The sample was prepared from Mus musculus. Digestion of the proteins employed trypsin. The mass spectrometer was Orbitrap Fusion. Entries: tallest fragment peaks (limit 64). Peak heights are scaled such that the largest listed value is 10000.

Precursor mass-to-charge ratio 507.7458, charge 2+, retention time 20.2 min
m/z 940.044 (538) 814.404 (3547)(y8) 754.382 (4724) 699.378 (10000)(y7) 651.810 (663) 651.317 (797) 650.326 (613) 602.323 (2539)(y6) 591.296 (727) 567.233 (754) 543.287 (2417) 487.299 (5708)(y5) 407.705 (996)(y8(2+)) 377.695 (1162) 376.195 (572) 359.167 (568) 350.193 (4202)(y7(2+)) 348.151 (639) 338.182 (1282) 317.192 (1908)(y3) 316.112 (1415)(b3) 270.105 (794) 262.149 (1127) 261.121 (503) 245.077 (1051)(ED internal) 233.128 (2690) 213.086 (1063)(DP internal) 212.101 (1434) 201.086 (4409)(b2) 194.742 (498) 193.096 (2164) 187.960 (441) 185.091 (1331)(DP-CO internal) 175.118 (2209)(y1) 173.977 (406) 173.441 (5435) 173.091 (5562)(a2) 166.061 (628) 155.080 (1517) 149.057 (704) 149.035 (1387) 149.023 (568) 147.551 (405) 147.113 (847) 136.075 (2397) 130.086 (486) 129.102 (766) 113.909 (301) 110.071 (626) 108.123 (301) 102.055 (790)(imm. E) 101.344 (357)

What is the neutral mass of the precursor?
In daltons, 1013.477, from (m/z − 1.00728) × 2.

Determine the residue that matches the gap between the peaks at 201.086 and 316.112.
Gap of 115.026 observed, consistent with residue mass 115.027 for aspartate (D).

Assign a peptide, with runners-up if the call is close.
AEDPDGLAAR
Posterior probability: 0.99

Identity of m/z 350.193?
The ion y7(2+) gives the peak at m/z 350.193; it corresponds to the last 7 residues (PDGLAAR), charge 2+.

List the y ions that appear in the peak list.
y1, y3, y5, y6, y7 and y8.

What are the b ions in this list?
b2 and b3.